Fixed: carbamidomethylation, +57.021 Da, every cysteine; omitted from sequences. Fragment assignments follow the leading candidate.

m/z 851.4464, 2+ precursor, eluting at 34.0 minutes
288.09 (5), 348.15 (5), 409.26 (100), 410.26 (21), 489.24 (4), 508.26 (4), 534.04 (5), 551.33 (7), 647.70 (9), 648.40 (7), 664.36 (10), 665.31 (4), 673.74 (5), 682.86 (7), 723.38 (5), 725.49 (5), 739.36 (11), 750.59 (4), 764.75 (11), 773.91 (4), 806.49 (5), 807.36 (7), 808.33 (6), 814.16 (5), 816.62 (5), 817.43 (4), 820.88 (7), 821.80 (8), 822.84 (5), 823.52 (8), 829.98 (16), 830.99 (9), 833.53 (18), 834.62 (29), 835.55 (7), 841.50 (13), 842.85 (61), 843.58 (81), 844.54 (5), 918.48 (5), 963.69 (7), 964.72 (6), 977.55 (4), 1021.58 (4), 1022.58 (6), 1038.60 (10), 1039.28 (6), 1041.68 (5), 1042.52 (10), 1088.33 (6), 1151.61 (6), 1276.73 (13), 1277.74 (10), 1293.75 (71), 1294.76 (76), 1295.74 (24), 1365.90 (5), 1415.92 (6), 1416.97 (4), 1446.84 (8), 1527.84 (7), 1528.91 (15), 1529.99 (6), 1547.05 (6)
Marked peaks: 409.26 [y3+] | 739.36 [y7+] | 1038.60 [y9+] | 1151.61 [y10+] | 1446.84 [y13+] | 551.33 [b5+] | 963.69 [b8+] | 1293.75 [b12+] | 647.70 [b12++] | 1021.58 [y9-NH3+] | 833.53 [b7-NH3+] | 1276.73 [b12-NH3+] | 664.36 [b6+ or y6-H2O+] | 764.75 [b14++ or y14-H2O++] | 842.85 [precursor-H2O++] | 410.26 [y3+ M+1] | 1277.74 [b12-NH3+ M+1]
Likeliest peptide: RVGTHLWLGGTDAYR
Probability: 99%
Other contenders: none in contention
Mods: none | Chemical formula: C76H116N24O21 | Cleavages seen: 5 of 14 | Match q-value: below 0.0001 | Precursor neutral mass: 1700.878 Da

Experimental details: Sampled organism(s): Cutibacterium granulosum DSM 20700. Enzyme used for proteolysis: trypsin. Mass spectrometer Orbitrap Fusion Lumos, fragmentation CID. Fragment tolerance: 0.5 m/z.